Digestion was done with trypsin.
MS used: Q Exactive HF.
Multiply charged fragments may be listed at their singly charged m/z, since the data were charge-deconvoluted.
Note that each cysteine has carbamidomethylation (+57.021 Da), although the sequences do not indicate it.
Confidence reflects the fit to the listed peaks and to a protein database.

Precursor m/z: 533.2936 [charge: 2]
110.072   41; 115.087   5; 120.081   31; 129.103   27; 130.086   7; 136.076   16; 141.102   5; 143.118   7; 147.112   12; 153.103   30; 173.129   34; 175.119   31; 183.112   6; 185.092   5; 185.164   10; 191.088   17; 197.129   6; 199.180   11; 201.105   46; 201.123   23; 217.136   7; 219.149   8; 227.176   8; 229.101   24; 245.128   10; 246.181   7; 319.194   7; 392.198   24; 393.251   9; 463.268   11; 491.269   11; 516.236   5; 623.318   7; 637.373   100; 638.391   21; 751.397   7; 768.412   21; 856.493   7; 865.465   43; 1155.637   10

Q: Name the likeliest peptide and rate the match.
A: LSPMPFFVK
ID confidence: 0.99

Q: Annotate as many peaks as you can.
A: y1 147.112 | y2 246.181 | y3 393.251 | y5 637.373 | y5++ 319.194 | y6 768.412 | y7 865.465 | b2 201.123 | y1-H2O 129.103 | y1-NH3 130.086 | b2-H2O 183.112 | a2 173.129 | internal SP 185.092 | internal PM-CO 201.105 | internal PF-CO 217.136 | internal PM 229.101 | internal PF 245.128 | internal PFF 392.198 | internal PFFV 491.269 | imm. F 120.081